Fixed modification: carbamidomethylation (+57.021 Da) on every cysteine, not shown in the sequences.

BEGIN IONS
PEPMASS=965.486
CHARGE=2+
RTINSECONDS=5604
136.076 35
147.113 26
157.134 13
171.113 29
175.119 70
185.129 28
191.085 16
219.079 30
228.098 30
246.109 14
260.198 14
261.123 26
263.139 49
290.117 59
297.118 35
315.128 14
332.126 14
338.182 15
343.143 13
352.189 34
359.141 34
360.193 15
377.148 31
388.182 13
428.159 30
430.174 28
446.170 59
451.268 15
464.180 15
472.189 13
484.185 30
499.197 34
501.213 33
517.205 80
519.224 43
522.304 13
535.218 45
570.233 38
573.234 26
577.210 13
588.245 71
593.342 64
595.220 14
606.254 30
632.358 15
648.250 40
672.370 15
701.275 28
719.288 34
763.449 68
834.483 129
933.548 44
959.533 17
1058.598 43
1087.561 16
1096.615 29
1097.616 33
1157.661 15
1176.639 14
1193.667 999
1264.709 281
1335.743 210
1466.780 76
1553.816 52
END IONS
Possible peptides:
1. MSGTSMAAPYVAGIAALYR | 99%
PTMs: none | Monoisotopic mass: 1928.9488 Da | Matched intensity: 77% | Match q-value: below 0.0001 | Protein: Subtilisin-like protease PopC (popC, Q1DFT5) | Measured neutral mass: 1928.957 Da | Residues the ladder does not order: M1-S2, G3-T4, G13-I14
Ion assignments: [(136.076, "immonium Y"), (157.134, "internal-IA-CO"), (171.113, "internal-VA"), (175.119, "y1"), (185.129, "internal-IA"), (191.085, "a2"), (219.079, "b2"), (228.098, "internal-SGT-H2O"), (246.109, "internal-SGT"), (261.123, "internal-PY"), (263.139, "internal-YV"), (290.117, "internal-SMA"), (338.182, "y2"), (359.141, "b4-H2O"), (360.193, "internal-PYV"), (377.148, "b4"), (446.170, "b5-H2O"), (451.268, "y3"), (464.180, "b5"), (522.304, "y4"), (577.210, "b6-H2O"), (593.342, "y5"), (595.220, "b6"), (648.250, "b7-H2O"), (719.288, "b8-H2O"), (763.449, "y7"), (834.483, "y8"), (933.548, "y9"), (1096.615, "y10"), (1097.616, "y10 isotope"), (1176.639, "y11-NH3"), (1193.667, "y11"), (1264.709, "y12"), (1335.743, "y13"), (1466.780, "y14"), (1553.816, "y15")]

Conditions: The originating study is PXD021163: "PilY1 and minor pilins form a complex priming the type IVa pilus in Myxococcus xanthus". The material is from Myxococcus xanthus DK 1622. Proteins were digested with trypsin. Instrument: Q Exactive.